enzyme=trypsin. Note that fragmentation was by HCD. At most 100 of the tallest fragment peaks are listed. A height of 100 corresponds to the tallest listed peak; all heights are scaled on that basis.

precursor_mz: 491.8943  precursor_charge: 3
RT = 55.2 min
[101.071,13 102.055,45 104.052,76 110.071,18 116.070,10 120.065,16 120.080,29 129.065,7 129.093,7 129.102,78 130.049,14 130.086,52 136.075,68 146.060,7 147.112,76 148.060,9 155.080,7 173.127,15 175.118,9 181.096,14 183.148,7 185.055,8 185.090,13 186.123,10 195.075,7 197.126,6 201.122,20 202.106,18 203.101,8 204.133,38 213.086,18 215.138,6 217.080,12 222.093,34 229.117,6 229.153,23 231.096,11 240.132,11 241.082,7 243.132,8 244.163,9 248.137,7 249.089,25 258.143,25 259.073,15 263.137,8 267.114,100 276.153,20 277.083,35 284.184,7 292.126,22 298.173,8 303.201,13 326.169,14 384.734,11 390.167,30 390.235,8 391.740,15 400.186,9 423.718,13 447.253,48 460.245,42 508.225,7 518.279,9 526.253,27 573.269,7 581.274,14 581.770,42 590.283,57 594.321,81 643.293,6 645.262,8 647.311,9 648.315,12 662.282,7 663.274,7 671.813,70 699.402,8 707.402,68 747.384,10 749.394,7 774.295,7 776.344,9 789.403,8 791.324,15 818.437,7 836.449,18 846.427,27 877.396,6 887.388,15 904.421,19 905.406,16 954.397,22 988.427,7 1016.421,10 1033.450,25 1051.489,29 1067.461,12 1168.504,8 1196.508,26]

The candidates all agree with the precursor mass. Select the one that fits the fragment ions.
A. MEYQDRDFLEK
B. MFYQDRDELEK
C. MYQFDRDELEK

(C)

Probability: 99%
Labelled peaks:
267.11: a2
129.10: y1-H2O
147.11: y1
104.05: imm. M
671.81: y10^2+
136.08: imm. Y
590.28: y9^2+
130.09: y1-NH3
102.06: imm. E
581.77: y9-NH3^2+
1051.49: y8
120.08: imm. F
526.25: y8^2+
258.14: y2-H2O
276.15: y2
904.42: y7
581.27: y9-H2O^2+
101.07: imm. Q
518.28: y4
789.40: y6
Looks chimeric with: M[+15.9949]ELFGSVGK, 2+, precursor 492.25. Ions: y2 204.13, b2 277.08, y3 303.20, b3 390.17, y4 390.24, y5 447.25, y6 594.32, y7 707.40, y8 836.45